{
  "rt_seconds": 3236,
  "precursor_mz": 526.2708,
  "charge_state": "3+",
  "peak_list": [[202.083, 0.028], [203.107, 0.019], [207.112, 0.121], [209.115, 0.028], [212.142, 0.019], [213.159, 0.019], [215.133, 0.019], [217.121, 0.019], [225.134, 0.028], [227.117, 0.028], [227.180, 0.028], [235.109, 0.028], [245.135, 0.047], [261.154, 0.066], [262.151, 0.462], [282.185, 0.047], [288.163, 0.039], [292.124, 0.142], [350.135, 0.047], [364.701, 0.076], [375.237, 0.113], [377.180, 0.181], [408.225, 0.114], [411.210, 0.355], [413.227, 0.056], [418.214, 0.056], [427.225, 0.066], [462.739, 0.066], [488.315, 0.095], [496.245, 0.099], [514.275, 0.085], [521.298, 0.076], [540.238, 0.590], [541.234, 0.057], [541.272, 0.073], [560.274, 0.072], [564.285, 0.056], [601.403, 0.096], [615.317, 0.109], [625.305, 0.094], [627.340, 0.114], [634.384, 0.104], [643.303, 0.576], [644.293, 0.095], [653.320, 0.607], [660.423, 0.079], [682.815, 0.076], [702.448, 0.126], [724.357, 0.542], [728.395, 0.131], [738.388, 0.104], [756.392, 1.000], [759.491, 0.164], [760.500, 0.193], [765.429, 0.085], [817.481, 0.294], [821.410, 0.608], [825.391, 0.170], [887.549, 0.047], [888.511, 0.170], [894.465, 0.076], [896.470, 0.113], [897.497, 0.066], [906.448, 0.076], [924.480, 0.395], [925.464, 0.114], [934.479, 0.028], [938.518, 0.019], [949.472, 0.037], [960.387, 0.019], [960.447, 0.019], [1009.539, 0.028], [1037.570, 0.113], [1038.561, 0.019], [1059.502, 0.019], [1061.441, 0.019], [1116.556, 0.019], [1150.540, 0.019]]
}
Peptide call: ELRDELPALYDSR (prob. 0.99)
Theoretical neutral mass: 1575.7893 Da
Error: +0.8 ppm
Bonds covered: 7 of 12
Peak labels: {"y2": 262.151, "y3": 377.180, "y7 2+": 411.210, "b7-H2O 2+": 418.214, "b7 2+": 427.225, "b8 2+": 462.739, "b4-H2O": 496.245, "y4": 540.238, "internal-PALYD": 560.274, "b5-H2O": 625.305, "b5": 643.303, "y5": 653.320, "y6": 724.357, "a6": 728.395, "b6-H2O": 738.388, "b6": 756.392, "y7": 821.410, "b8": 924.480, "b9": 1037.570}

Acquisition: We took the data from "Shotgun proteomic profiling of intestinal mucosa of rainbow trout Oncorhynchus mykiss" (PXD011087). Taxon: Oncorhynchus mykiss. Sample conditions: material: posterior intestinal mucosa; treatment: Yersinia ruckeri biotype 2 (A7959-11) bath exposure; time: 3 days post exposure; extract: FASP tryptic digest. Digestion of the proteins employed trypsin. MS instrument: TripleTOF 5600.